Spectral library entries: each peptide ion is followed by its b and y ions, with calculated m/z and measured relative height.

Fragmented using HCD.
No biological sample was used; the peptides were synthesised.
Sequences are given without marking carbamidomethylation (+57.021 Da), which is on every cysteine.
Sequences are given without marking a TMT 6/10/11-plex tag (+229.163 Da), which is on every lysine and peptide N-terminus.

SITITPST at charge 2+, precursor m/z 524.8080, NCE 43
120.066/0.05 <y_1>
207.098/0.13 <y_2>
304.150/0.23 <y_3>
317.202/0.30 <b_1>
430.286/0.35 <b_2>
531.334/1.00 <b_3>
644.418/0.34 <b_4>
745.466/0.13 <b_5>

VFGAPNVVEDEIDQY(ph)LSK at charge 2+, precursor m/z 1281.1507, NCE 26
329.239/0.39 <b_1>
376.276/0.28 <y_1>
463.308/0.25 <y_2>
476.307/0.23 <b_2>
533.328/0.13 <b_3>
576.392/0.26 <y_3>
604.366/1.00 <b_4>
815.461/0.11 <b_6>
914.530/0.20 <b_7>
947.480/0.24 <y_5>
1013.598/0.19 <b_8>
1062.507/0.20 <y_6>
1117.035/0.17 <y_17++>
1142.641/0.13 <b_9>
1257.668/0.37 <b_10>
1304.634/0.29 <y_8>
1419.661/0.13 <y_9>
1548.703/0.12 <y_10>
1614.821/0.16 <b_13>
1957.936/0.10 <y_14>

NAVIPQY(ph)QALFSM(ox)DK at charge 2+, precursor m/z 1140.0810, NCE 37
344.213/0.19 <b_1>
376.276/0.33 <y_1>
415.250/0.52 <b_2>
491.303/0.07 <y_2>
514.319/1.00 <b_3>
627.403/0.62 <b_4>
638.338/0.02 <y_3>
725.370/0.03 <y_4>
852.514/0.02 <b_6>
872.439/0.03 <y_5>
985.523/0.01 <y_6>
1294.639/0.01 <b_9>
1554.792/0.01 <b_11>
1652.759/0.01 <y_11>

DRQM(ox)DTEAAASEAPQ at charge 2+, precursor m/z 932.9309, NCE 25
147.076/0.03 <y_1>
244.129/1.00 <y_2>
315.166/0.14 <y_3>
345.197/0.03 <b_1>
667.814/0.07 <b_10++>
711.330/0.07 <b_11++>
744.352/0.03 <y_8>
775.851/0.38 <b_12++>
811.370/1.00 <b_13++>
859.896/0.10 <b_14++>
891.419/0.07 <b_5>
1334.621/0.03 <b_10>
1550.695/0.07 <b_12>
1621.733/0.24 <b_13>

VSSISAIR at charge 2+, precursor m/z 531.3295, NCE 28
175.119/1.00 <y_1>
288.203/0.03 <y_2>
329.239/0.34 <b_1>
359.240/0.03 <y_3>
416.271/0.09 <b_2>
446.272/0.04 <y_4>
503.303/0.12 <b_3>
616.387/0.15 <b_4>
646.388/0.05 <y_6>
703.419/0.17 <b_5>
733.420/0.39 <y_7>
774.456/0.53 <b_6>
887.540/0.32 <b_7>

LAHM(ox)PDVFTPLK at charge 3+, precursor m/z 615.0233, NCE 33
276.179/0.19 <b_3++>
293.710/0.23 <y_3++>
343.254/0.02 <b_1>
344.234/0.04 <y_4++>
349.696/0.38 <b_4++>
376.276/0.22 <y_1>
398.223/0.01 <b_5++>
414.291/0.08 <b_2>
455.736/0.54 <b_6++>
489.360/0.10 <y_2>
505.271/0.41 <b_7++>
551.350/0.24 <b_3>
573.342/0.02 <y_8++>
578.805/0.16 <b_8++>
586.413/1.00 <y_3>
629.329/0.05 <b_9++>
687.460/0.28 <y_4>
698.386/0.23 <b_4>
834.529/0.23 <y_5>
910.465/0.02 <b_6>
933.597/0.05 <y_6>
1009.534/0.02 <b_7>
1048.624/0.01 <y_7>
1145.677/0.06 <y_8>

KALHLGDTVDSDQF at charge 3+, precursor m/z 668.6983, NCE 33
166.086/0.24 <y_1>
294.145/0.08 <y_2>
294.218/0.01 <b_1++>
329.736/0.03 <b_2++>
386.278/0.12 <b_3++>
409.172/0.02 <y_3>
454.808/0.74 <b_4++>
511.350/0.43 <b_5++>
539.860/0.19 <b_6++>
587.428/0.07 <b_1>
597.374/1.00 <b_7++>
647.898/0.58 <b_8++>
658.465/0.05 <b_2>
697.432/0.27 <b_9++>
754.945/0.86 <b_10++>
771.549/0.09 <b_3>
798.461/0.15 <b_11++>
855.975/0.61 <b_12++>
908.608/0.06 <b_4>
920.004/0.06 <b_13++>
1021.692/0.02 <b_5>

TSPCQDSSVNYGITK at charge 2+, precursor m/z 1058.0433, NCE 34
331.218/0.60 <b_1>
376.276/0.75 <y_1>
418.250/1.00 <b_2>
477.323/0.90 <y_2>
590.407/0.18 <y_3>
647.429/0.59 <y_4>
675.333/0.12 <b_4>
803.392/0.15 <b_5>
810.492/0.30 <y_5>
849.422/0.06 <y_13++>
892.938/0.02 <y_14++>
918.419/0.69 <b_6>
924.535/0.43 <y_6>
1005.451/0.10 <b_7>
1023.604/0.12 <y_7>
1092.483/0.16 <b_8>
1110.636/0.11 <y_8>
1191.551/0.15 <b_9>
1197.668/0.38 <y_9>
1305.594/0.17 <b_10>
1312.695/0.12 <y_10>
1440.753/0.07 <y_11>
1468.658/0.07 <b_11>
1525.679/0.07 <b_12>
1638.763/0.05 <b_13>
1697.837/0.10 <y_13>
1739.811/0.02 <b_14>
1784.869/0.04 <y_14>

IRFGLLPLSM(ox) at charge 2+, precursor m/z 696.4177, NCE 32
253.085/0.64 <y_2>
343.254/0.05 <b_1>
366.169/0.04 <y_3>
408.768/0.05 <b_5++>
463.222/0.64 <y_4>
465.310/0.39 <b_6++>
499.355/0.04 <b_2>
513.837/0.63 <b_7++>
570.379/0.79 <b_8++>
576.306/0.06 <y_5>
613.895/0.77 <b_9++>
646.424/0.03 <b_3>
703.445/0.02 <b_4>
816.529/0.20 <b_5>
929.613/1.00 <b_6>
1026.666/0.02 <b_7>
1049.581/0.03 <y_9>
1139.750/0.32 <b_8>
1226.782/0.12 <b_9>